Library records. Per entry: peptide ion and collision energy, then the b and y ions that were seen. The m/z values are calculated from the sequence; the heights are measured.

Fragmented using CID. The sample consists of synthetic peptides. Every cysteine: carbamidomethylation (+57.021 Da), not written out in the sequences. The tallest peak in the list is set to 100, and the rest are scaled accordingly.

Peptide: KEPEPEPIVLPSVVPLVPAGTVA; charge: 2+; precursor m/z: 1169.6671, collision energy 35
347.193: 1% "y4"
355.198: 1% "b3"
418.230: 1% "y5"
484.240: 4% "b4"
515.282: 83% "y6"
581.293: 1% "b5"
614.351: 8% "y7"
615.342: 3% "b11++"
708.393: 3% "b13++"
710.336: 5% "b6"
727.435: 1% "y8"
757.927: 3% "b14++"
806.453: 13% "b15++"
807.388: 5% "b7"
824.488: 50% "y9"
862.995: 10% "b16++"
912.529: 50% "b17++"
920.472: 7% "b8"
923.556: 19% "y10"
961.056: 4% "b18++"
996.574: 6% "b19++"
1019.541: 33% "b9"
1022.624: 2% "y11"
1025.085: 3% "b20++"
1075.609: 17% "b21++"
1109.656: 2% "y12"
1132.625: 58% "b10"
1206.709: 38% "y13"
1229.678: 3% "b11"
1316.710: 2% "b12"
1319.793: 16% "y14"
1415.778: 22% "b13"
1418.862: 2% "y15"
1514.846: 95% "b14"
1611.899: 1% "b15"
1628.999: 4% "y17"
1724.983: 8% "b16"
1758.041: 1% "y18"
1824.052: 100% "b17"
1855.094: 2% "y19"
1984.136: 1% "y20"
1992.142: 1% "b19"

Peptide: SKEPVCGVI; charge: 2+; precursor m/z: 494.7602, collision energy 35
216.134: 33% "b2"
231.170: 2% "y2"
271.153: 1% "b5++"
288.192: 7% "y3"
345.177: 20% "b3"
351.168: 1% "b6++"
379.679: 7% "b7++"
429.213: 100% "b8++"
448.222: 26% "y4"
451.244: 4% "y8++"
541.298: 27% "b5"
547.291: 2% "y5"
644.344: 28% "y6"
701.329: 22% "b6"
758.350: 7% "b7"
773.386: 61% "y7"
857.419: 72% "b8"
901.481: 1% "y8"

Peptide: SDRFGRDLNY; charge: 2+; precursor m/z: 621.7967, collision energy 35
182.081: 3% "y1"
203.066: 2% "b2"
282.132: 18% "b5++"
296.124: 3% "y2"
359.167: 5% "b3"
360.183: 7% "b6++"
369.182: 92% "y6++"
409.208: 10% "y3"
417.696: 63% "b7++"
442.717: 4% "y7++"
474.238: 7% "b8++"
520.767: 100% "y8++"
524.235: 4% "y4"
531.260: 43% "b9++"
578.281: 5% "y9++"
680.336: 1% "y5"
719.358: 3% "b6"
737.358: 5% "y6"
834.385: 2% "b7"
884.426: 12% "y7"
947.469: 2% "b8"
1040.527: 1% "y8"
1061.512: 3% "b9"

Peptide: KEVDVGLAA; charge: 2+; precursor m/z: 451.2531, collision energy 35
161.092: 15% "y2"
236.624: 1% "b4++"
258.145: 1% "b2"
274.176: 1% "y3"
286.158: 1% "b5++"
331.198: 9% "y4"
357.213: 6% "b3"
371.211: 11% "b7++"
406.729: 100% "b8++"
430.266: 3% "y5"
472.240: 3% "b4"
545.293: 4% "y6"
571.309: 15% "b5"
628.330: 3% "b6"
644.361: 1% "y7"
741.414: 59% "b7"
773.404: 1% "y8"
812.451: 13% "b8"

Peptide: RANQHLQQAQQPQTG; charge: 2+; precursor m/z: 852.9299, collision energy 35
305.146: 1% "y3"
402.198: 39% "y4"
470.247: 2% "b4"
524.276: 1% "b9++"
530.257: 4% "y5"
588.305: 3% "b10++"
607.306: 10% "b5"
652.334: 20% "b11++"
658.315: 1% "y6"
700.861: 5% "b12++"
720.390: 15% "b6"
729.353: 6% "y7"
739.361: 1% "y13++"
764.890: 17% "b13++"
815.414: 14% "b14++"
848.449: 2% "b7"
976.507: 11% "b8"
985.470: 9% "y9"
1047.544: 12% "b9"
1098.554: 4% "y10"
1175.603: 28% "b10"
1235.613: 4% "y11"
1303.661: 100% "b11"
1548.751: 1% "y14"

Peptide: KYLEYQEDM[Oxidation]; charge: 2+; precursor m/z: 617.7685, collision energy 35
281.080: 27% "y2"
292.166: 9% "b2"
349.181: 1% "b5++"
405.250: 33% "b3"
410.123: 24% "y3"
413.211: 1% "b6++"
477.732: 2% "b7++"
534.292: 91% "b4"
535.245: 35% "b8++"
538.181: 63% "y4"
697.356: 92% "b5"
701.245: 100% "y5"
825.414: 71% "b6"
830.287: 43% "y6"
943.371: 16% "y7"
954.457: 53% "b7"
1069.484: 52% "b8"
1106.435: 2% "y8"

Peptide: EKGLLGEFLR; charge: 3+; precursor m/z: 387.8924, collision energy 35
129.576: 1% "b2++"
144.605: 1% "y2++"
158.087: 1% "b3++"
175.119: 12% "y1"
218.139: 27% "y3++"
258.145: 1% "b2"
271.171: 2% "b5++"
282.661: 13% "y4++"
288.203: 24% "y2"
299.682: 1% "b6++"
311.171: 47% "y5++"
315.166: 1% "b3"
364.203: 9% "b7++"
367.713: 15% "y6++"
424.255: 1% "y7++"
435.271: 100% "y3"
437.737: 10% "b8++"
452.766: 2% "y8++"
494.279: 1% "b9++"
516.814: 1% "y9++"
541.334: 4% "b5"
564.314: 17% "y4"
598.356: 1% "b6"
621.336: 30% "y5"
727.398: 2% "b7"
734.420: 1% "y6"
874.467: 1% "b8"

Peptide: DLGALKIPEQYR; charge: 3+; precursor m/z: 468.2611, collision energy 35
175.119: 1% "y1"
229.118: 9% "b2"
233.624: 1% "y3++"
286.140: 2% "b3"
298.145: 1% "y4++"
299.682: 1% "b6++"
338.182: 1% "y2"
346.672: 11% "y5++"
356.224: 1% "b7++"
357.177: 5% "b4"
403.214: 1% "y6++"
404.750: 1% "b8++"
466.241: 1% "y3"
467.261: 1% "y7++"
469.271: 1% "b9++"
470.261: 1% "b5"
523.803: 20% "y8++"
533.301: 1% "b10++"
559.322: 6% "y9++"
587.833: 100% "y10++"
595.283: 1% "y4"
598.356: 1% "b6"
614.832: 1% "b11++"
644.375: 1% "y11++"
692.336: 4% "y5"
711.440: 3% "b7"
805.420: 1% "y6"
808.493: 1% "b8"
933.515: 1% "y7"
937.535: 1% "b9"
1065.594: 1% "b10"

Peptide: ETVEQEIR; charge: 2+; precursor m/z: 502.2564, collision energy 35
175.119: 50% "y1"
231.098: 6% "b2"
288.203: 55% "y2"
330.166: 3% "b3"
337.677: 12% "y5++"
387.211: 35% "y6++"
417.246: 89% "y3"
437.735: 2% "y7++"
459.209: 4% "b4"
545.304: 100% "y4"
587.267: 2% "b5"
674.347: 72% "y5"
716.310: 4% "b6"
773.415: 25% "y6"
829.394: 5% "b7"
874.463: 1% "y7"

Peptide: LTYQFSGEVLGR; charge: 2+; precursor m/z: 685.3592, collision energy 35
215.139: 3% "b2"
232.140: 12% "y2"
345.224: 16% "y3"
359.198: 2% "y7++"
378.202: 1% "b3"
432.732: 2% "y8++"
444.293: 19% "y4"
496.762: 3% "y9++"
506.261: 14% "b4"
573.336: 12% "y5"
578.293: 80% "y10++"
628.817: 29% "y11++"
630.357: 63% "y6"
653.329: 39% "b5"
717.389: 79% "y7"
740.361: 13% "b6"
797.383: 5% "b7"
864.457: 100% "y8"
926.425: 11% "b8"
992.516: 29% "y9"
1025.494: 15% "b9"
1138.578: 21% "b10"
1155.579: 19% "y10"
1195.599: 2% "b11"
1256.627: 2% "y11"

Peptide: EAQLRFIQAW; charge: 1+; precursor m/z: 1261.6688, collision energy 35
404.193: 1% "y3"
442.230: 1% "b4"
517.277: 2% "y4"
598.331: 21% "b5"
664.345: 1% "y5"
745.399: 7% "b6"
820.446: 9% "y6"
858.483: 6% "b7"
933.531: 9% "y7"
986.542: 20% "b8"
1057.579: 53% "b9"
1061.589: 4% "y8"
1132.626: 100% "y9"